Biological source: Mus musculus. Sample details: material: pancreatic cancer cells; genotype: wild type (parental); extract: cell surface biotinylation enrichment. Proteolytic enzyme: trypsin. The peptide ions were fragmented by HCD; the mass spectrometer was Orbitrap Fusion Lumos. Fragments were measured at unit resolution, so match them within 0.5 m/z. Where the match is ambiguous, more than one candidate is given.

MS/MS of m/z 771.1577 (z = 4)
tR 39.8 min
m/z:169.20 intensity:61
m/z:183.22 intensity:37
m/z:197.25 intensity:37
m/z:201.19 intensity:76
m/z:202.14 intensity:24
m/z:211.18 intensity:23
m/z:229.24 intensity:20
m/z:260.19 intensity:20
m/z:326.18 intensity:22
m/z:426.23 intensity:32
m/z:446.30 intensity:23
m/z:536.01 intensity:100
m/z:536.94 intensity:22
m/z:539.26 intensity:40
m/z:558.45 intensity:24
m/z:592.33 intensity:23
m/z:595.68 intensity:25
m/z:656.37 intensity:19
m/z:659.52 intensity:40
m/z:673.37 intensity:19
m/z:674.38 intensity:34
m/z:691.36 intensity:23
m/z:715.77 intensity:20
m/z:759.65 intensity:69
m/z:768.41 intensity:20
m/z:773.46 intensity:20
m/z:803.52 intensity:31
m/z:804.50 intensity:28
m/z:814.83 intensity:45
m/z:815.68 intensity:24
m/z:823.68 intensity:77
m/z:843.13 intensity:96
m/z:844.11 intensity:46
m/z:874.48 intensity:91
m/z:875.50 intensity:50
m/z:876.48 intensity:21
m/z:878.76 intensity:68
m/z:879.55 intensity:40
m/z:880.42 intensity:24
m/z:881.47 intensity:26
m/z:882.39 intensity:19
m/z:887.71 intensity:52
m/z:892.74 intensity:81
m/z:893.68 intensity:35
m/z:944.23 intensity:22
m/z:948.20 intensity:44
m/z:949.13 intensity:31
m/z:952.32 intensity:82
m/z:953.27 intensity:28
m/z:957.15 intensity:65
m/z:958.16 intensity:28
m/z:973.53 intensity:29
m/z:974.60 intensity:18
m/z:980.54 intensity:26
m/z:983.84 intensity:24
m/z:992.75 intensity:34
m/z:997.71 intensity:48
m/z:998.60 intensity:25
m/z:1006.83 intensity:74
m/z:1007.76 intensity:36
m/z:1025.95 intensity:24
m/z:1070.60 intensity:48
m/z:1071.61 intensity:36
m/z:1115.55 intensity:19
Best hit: EVPLDHEVLLQCRPPEGVPVAEVEWLK, 99%
Elemental formula: C140H221N35O41S
Explained intensity: 34%
Bond coverage: 12 of 26
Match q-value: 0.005
Protein's organism: Mus musculus
Precursor neutral mass: 3080.602 Da
Marked peaks: 201.19 = a2; 211.18 = b2-18; 229.24 = b2; 260.19 = y2; 326.18 = b3; 446.30 = y3; 536.01 = y9^2+; 656.37 = y5-18; 673.37 = b6-18; 674.38 = y5; 691.36 = b6; 803.52 = y6; 874.48 = y7; 875.50 = y7 iso1; 957.15 = b17^2+; 973.53 = y8; 974.60 = y8 iso1; 1006.83 = b18^2+; 1025.95 = y18^2+; 1070.60 = y9; 1071.61 = y9 iso1